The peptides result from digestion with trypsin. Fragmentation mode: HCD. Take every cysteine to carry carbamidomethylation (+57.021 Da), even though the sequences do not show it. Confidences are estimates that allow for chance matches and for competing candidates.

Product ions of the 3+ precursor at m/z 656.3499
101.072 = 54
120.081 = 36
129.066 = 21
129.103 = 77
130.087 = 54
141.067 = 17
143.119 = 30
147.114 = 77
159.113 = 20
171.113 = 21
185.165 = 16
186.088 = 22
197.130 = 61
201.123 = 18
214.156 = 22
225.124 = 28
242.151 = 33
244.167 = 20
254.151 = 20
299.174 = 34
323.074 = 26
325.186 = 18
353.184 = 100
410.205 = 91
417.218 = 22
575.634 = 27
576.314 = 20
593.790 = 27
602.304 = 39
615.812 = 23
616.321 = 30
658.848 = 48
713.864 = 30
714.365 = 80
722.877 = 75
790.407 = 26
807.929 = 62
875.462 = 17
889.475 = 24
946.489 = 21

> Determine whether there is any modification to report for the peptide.
Yes. Present: cyclisation to pyroglutamate on the N-terminus.

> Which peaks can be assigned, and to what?
y1 +K 147.114; y7 875.462; y10²⁺ +QEA 602.304; y11²⁺ +I 658.848; y12²⁺ +Q 722.877; y14²⁺ +GI 807.929; b2 +(-17.03)-QL 225.124; b3 +Q 353.184; b4 +G 410.205; y1-H2O 129.103; y1-NH3 130.087; y10-NH3²⁺ 593.790; y12-H2O²⁺ 713.864; y12-NH3²⁺ 714.365; a2 197.130; a3 325.186; int GI-CO 143.119; int GI 171.113; int QG 186.088; int LQ-CO 214.156; int LQ 242.151; int LQG 299.174; imm. Q 101.072

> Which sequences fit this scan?
(-17.03)-QLQGIQIQEAETRDQVK
Posterior probability: 99%

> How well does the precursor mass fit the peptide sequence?
The expected m/z is 656.3446, making the error +8.1 ppm.

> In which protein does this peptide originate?
Rab GTPase-binding effector protein 1 (RABEP1, Q15276), residues 542 to 558.

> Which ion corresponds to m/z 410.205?
The peak at m/z 410.205 belongs to b4, i.e. the first 4 residues (QLQG), charge 1+.

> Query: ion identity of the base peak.
m/z 353.184 is b3: the first 3 residues (QLQ), charge 1+.